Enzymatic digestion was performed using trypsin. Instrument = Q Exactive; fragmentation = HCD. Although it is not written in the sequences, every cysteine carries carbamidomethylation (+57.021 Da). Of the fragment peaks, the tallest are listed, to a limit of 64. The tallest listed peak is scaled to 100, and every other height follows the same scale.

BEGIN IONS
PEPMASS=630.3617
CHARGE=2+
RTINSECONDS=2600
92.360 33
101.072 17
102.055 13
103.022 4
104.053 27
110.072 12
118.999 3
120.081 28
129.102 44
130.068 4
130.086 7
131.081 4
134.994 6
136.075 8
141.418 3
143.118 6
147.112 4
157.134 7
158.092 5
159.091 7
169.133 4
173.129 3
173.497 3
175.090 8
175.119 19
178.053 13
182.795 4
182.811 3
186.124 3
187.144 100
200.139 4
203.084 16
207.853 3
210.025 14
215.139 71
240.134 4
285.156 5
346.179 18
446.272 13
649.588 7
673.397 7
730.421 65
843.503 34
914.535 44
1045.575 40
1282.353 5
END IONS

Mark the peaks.
m/z 104.053: imm. M
m/z 158.092: y1-NH3
m/z 175.090: internal MA-CO
m/z 175.119: y1
m/z 187.144: a2
m/z 203.084: internal MA
m/z 215.139: b2
m/z 285.156: internal LGN
m/z 346.179: b3
m/z 446.272: y4
m/z 673.397: y6
m/z 730.421: y7
m/z 843.503: y8
m/z 914.535: y9
m/z 1045.575: y10

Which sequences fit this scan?
TLMALGNLAVTR (near certain)